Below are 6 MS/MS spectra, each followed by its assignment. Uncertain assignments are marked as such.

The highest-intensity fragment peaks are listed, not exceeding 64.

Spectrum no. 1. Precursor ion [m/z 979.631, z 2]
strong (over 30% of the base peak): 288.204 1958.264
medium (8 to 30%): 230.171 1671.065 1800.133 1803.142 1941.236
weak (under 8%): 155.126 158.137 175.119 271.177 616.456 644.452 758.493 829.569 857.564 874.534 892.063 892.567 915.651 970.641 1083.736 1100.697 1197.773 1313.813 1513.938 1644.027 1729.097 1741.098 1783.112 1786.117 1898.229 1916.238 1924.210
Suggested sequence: [TMT6plex]-GK[TMT6plex]NVLINK[TMT6plex]DIR with an M+1 precursor
Certainty: 0.99
Explained intensity: 35%; Order not fixed by the main ion series: K8-D9
What each peak is:
175.119	y1
230.171	tag ion
271.177	y2-NH3
288.204	y2
616.456	a2
644.452	b2
758.493	b3
829.569	a4
857.564	b4
874.534	y5
892.063	b10(2+)
892.567	b10(2+)+i
970.641	b5
1083.736	b6
1100.697	y7
1197.773	b7
1313.813	y9
1671.065	y10

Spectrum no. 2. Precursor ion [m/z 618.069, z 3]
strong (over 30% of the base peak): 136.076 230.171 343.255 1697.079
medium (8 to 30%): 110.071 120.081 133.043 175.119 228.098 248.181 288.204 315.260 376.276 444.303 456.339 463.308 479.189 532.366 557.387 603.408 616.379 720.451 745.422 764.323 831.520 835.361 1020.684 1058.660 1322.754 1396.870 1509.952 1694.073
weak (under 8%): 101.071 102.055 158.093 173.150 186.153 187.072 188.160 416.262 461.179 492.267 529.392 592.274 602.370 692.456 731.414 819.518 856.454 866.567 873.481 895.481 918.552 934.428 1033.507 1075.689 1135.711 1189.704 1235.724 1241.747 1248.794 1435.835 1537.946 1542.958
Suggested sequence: [TMT6plex]-LIFLDSIK[TMT6plex]SK[TMT6plex] with an M+1 precursor
Certainty: 0.99
Explained intensity: 36%; Order not fixed by the main ion series: I7-K8
What each peak is:
120.081	imm(F)
230.171	tag ion
315.260	a1
343.255	b1
376.276	y1
456.339	b2
463.308	y2
603.408	b3
831.520	b5
918.552	b6
1020.684	y5
1135.711	y6
1248.794	y7

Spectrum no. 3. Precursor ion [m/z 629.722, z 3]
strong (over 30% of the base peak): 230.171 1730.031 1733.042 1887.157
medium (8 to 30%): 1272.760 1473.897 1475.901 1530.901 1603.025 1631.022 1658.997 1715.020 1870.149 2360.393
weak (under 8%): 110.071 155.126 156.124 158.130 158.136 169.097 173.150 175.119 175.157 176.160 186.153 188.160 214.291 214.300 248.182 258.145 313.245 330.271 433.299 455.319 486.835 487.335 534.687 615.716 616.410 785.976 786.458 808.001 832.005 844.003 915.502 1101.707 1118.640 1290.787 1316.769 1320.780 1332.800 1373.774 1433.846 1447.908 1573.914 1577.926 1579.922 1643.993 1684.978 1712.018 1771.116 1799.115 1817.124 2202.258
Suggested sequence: K[TMT6plex]PTTEEK[TMT6plex]K[TMT6plex]PAA
Certainty: 0.70
Other possibilities: [TMT6plex]-KPTTEEK[TMT6plex]K[TMT6plex]PAA (0.05)
Positional isomers that this scan does not fully resolve.
What each peak is for the leading candidate:
230.171	tag ion
258.145	y3
330.271	a1
455.319	b2
486.835	y5(2+)
786.458	b5
915.502	b6
1101.707	y6
1272.760	b7
1887.157	parent

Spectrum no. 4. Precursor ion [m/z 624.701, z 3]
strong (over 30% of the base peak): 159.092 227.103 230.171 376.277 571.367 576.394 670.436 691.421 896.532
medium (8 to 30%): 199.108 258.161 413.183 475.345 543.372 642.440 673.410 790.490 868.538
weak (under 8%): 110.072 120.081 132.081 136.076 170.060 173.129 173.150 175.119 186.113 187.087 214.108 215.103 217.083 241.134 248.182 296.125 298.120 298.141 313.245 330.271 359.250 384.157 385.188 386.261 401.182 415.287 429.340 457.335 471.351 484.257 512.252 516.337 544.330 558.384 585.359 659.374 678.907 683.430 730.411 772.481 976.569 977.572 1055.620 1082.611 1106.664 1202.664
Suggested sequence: [TMT6plex]-LK[Succinyl]VPEWVDTVK[TMT6plex]
Certainty: 0.90
Explained intensity: 85%; Order not fixed by the main ion series: L1-K2, P4-E5
What each peak is:
159.092	imm(W)
199.108	int PE-CO
215.103	int VD
217.083	int DT
227.103	int PE
230.171	tag ion
359.250	y1-NH3
376.277	y1
401.182	int WVD
413.183	int PEW
457.335	y2-H2O
475.345	y2
512.252	int VPEW
543.372	a2
558.384	y3-H2O
571.367	b2
576.394	y3
642.440	a3
670.436	b3
673.410	y4-H2O
691.421	y4
772.481	y5-H2O
790.490	y5
868.538	a5
896.532	b5
976.569	y6
1082.611	b6
1202.664	y8

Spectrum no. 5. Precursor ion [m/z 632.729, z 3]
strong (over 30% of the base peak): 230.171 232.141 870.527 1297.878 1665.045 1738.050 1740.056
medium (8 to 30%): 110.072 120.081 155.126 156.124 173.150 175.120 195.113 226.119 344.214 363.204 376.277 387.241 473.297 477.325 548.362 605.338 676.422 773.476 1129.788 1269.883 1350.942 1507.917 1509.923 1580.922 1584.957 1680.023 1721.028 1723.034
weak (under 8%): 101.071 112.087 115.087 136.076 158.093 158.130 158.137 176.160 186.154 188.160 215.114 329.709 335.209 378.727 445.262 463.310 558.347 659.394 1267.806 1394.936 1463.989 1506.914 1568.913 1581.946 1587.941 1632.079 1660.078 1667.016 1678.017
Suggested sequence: [TMT6plex]-NTILK[TMT6plex]K[TMT6plex]YDGR with an M+1 precursor
Certainty: 0.99
Explained intensity: 26%; Order not fixed by the main ion series: L4-D8
What each peak is:
112.087	imm(R-NH3)
136.076	imm(Y)
158.093	y1-NH3
175.120	y1
215.114	y2-NH3
230.171	tag ion
232.141	y2
344.214	b1
445.262	b2
558.347	b3

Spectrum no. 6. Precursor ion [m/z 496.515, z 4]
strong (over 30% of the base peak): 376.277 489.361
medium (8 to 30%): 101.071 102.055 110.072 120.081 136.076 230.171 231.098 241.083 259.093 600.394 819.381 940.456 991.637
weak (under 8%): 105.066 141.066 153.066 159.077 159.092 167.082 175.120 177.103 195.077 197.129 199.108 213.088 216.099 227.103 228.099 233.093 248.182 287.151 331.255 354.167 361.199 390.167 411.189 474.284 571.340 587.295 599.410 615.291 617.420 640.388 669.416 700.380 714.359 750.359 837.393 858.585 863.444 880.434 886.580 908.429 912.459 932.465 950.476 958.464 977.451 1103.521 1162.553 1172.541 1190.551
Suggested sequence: EELGFRPEYSASQLK[TMT6plex]
Certainty: 0.90
Explained intensity: 70%; Order not fixed by the main ion series: L3-E8, Y9-S12
What each peak is:
101.071	imm(Q)
102.055	a1
120.081	imm(F)
136.076	imm(Y)
141.066	int SA-H2O
159.077	int SA
199.108	int PE-CO
216.099	int SQ
227.103	int PE
230.171	tag ion
231.098	a2
241.083	b2-H2O
259.093	b2
354.167	b3-H2O
361.199	int GFR
376.277	y1
390.167	int PEY
411.189	b4-H2O
474.284	int LGFR
489.361	y2
599.410	y3-H2O
600.394	y3-NH3
617.420	y3
714.359	b6-H2O
940.456	b8-H2O
958.464	b8
1103.521	b9-H2O
1190.551	b10-H2O

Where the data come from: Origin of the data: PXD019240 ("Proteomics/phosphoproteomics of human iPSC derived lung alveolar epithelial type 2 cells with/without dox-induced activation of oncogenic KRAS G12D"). Sampled organism(s): Homo sapiens. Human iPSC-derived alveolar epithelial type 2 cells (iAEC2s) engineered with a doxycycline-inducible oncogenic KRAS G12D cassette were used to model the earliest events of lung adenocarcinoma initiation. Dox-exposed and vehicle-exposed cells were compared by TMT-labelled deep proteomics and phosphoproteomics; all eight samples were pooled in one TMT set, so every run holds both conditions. Protein cleavage by trypsin. MS instrument: Q Exactive HF-X. Processing: isotope clusters collapsed and converted to charge 1; other peaks left as measured.